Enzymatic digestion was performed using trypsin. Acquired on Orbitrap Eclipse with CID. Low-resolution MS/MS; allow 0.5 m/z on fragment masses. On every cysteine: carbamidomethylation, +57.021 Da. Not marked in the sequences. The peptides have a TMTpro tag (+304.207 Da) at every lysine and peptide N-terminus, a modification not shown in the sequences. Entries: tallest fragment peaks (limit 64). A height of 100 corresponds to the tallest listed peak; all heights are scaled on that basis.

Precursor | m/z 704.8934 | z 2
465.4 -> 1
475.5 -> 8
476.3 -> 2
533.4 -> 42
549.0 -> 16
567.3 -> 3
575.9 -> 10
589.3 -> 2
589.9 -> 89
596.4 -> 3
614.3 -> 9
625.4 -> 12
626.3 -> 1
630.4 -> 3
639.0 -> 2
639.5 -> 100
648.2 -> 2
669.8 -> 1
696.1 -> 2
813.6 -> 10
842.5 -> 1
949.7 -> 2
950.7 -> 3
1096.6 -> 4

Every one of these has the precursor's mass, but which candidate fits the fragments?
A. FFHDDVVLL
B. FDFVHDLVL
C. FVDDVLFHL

It is B, FDFVHDLVL. The matched b and y ions number 2 for A, 9 for B and 1 for C.

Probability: 0.99
Matched peaks: 533.4 (b6 2+), 567.3 (b2), 589.9 (b7 2+), 596.4 (y5), 630.4 (b8-H2O 2+), 639.5 (b8 2+), 813.6 (b4), 950.7 (b5)